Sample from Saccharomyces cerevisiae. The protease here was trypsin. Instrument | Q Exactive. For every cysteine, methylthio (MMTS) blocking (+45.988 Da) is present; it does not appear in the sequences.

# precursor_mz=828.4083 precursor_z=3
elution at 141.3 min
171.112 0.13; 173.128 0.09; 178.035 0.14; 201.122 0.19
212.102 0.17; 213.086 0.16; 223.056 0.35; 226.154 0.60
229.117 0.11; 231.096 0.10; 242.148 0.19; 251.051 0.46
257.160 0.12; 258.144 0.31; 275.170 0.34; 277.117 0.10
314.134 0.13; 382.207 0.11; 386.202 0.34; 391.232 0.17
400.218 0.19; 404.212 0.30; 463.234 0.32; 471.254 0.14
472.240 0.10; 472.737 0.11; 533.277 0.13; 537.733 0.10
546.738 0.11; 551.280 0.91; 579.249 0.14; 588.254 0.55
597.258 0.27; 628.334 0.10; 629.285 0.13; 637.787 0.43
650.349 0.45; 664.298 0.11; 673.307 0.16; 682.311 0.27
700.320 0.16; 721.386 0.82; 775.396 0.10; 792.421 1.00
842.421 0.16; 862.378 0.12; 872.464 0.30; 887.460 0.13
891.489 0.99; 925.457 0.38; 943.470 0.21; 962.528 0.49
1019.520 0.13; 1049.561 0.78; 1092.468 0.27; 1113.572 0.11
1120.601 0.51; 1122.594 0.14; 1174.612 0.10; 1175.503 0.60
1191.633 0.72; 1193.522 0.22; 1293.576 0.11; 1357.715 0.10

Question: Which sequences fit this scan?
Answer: CTPKPTSTTETVAASAVAAVFEQK [0.99]

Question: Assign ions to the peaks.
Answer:
| m/z | ion |
|---|---|
| 275.170 | y2 |
| 404.212 | y3 |
| 551.280 | y4 |
| 650.349 | y5 |
| 721.386 | y6 |
| 792.421 | y7 |
| 891.489 | y8 |
| 962.528 | y9 |
| 1049.561 | y10 |
| 1120.601 | y11 |
| 1191.633 | y12 |
| 251.051 | b2 |
| 862.378 | b8 |
| 1092.468 | b10 |
| 546.738 | b10^2+ |
| 1193.522 | b11 |
| 597.258 | b11^2+ |
| 682.311 | b13^2+ |
| 257.160 | y2-H2O |
| 258.144 | y2-NH3 |
| 386.202 | y3-H2O |
| 775.396 | y7-NH3 |
| 1174.612 | y12-NH3 |
| 537.733 | b10-H2O^2+ |
| 1175.503 | b11-H2O |
| 588.254 | b11-H2O^2+ |
| 637.787 | b12-H2O^2+ |
| 673.307 | b13-H2O^2+ |
| 223.056 | a2 |
| 171.112 | internal-VA |
| 173.128 | internal-TV-CO |
| 201.122 | internal-TV |
| 213.086 | internal-TE-H2O |
| 226.154 | internal-PK |
| 231.096 | internal-TE |
| 242.148 | internal-VAA |
| 277.117 | internal-FE |